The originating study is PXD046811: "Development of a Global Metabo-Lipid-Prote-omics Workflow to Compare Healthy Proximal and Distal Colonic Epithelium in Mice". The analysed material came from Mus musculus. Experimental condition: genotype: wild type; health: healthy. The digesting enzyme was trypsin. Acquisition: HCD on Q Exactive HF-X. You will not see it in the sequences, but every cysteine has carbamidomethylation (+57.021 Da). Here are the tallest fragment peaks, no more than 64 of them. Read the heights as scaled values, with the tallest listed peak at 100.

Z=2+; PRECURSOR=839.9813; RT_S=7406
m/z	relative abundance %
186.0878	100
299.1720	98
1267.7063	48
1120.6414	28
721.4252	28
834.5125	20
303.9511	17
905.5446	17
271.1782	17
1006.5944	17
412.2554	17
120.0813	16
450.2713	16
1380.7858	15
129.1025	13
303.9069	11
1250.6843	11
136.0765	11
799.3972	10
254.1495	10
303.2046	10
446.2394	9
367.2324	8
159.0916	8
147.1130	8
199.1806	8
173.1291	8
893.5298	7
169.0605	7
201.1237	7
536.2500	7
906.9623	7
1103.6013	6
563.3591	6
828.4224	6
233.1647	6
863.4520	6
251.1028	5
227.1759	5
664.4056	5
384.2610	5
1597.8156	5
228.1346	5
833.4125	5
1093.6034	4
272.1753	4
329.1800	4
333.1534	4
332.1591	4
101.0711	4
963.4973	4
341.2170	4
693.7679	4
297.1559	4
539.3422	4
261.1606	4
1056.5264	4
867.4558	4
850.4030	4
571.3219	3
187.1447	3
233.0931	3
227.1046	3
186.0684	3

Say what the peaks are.
y1 = 147.1130, y3 = 303.2046, y4 = 450.2713, y5 = 563.3591, y6 = 664.4056, y7 = 721.4252, y8 = 834.5125, y9 = 905.5446, y10 = 1006.5944, y11 = 1120.6414, y12 = 1267.7063, y13 = 1380.7858, b2 = 186.0878, b3 = 299.1720, b4 = 412.2554, y1-H2O = 129.1025, y11-NH3 = 1103.6013, y12-NH3 = 1250.6843, b2-NH3 = 169.0605, b8-NH3 = 828.4224, a3 = 271.1782, a4 = 384.2610, internal II-CO = 199.1806, internal II = 227.1759, internal NI = 228.1346, internal IF-CO = 233.1647, internal IF = 261.1606, internal NII = 341.2170, F immonium = 120.0813

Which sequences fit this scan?
  ANIIFNTALGTIFGVK, probability 99%
Likely co-fragmented peptide: YSVWIGGSILASLSTFQQM(+15.99)WISKPEYDEAGPSIVHRK/5 at m/z 840.23, with b2 = 251.1028, b4 = 536.2500, y4 = 539.3422, y8 = 893.5298, b9 = 963.4973